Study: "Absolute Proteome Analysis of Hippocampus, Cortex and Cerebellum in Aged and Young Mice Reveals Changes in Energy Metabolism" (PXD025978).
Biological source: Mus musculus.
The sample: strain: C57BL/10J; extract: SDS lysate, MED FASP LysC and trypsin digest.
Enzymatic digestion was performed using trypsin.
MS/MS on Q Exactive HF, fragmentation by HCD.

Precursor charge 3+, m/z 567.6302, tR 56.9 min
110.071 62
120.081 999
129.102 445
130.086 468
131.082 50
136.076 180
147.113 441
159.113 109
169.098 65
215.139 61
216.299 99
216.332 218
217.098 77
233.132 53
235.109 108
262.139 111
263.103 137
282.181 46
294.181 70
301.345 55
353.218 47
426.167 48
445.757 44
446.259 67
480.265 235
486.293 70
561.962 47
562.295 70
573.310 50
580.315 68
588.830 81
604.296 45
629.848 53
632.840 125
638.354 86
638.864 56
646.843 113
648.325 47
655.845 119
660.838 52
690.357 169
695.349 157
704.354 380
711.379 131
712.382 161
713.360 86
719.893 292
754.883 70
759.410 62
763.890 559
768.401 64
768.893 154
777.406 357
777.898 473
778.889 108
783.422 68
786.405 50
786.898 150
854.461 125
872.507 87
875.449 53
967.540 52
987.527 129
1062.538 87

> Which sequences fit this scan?
FDYVGRSPRELSFK
Chance of being right: 0.99

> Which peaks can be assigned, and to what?
120.081,immonium F
130.086,y1-NH3
129.102,y1-H2O
147.113,y1
704.354,b12++
777.406,y13++
719.893,y12++
480.265,y12+++
136.076,immonium Y
695.349,b12-H2O++
263.103,b2
711.379,y12-NH3++
235.109,a2
588.830,y10++
294.181,y2
580.315,y10-NH3++
768.401,y13-H2O++
629.848,y11-NH3++
660.838,b11++
426.167,b3
604.296,b10++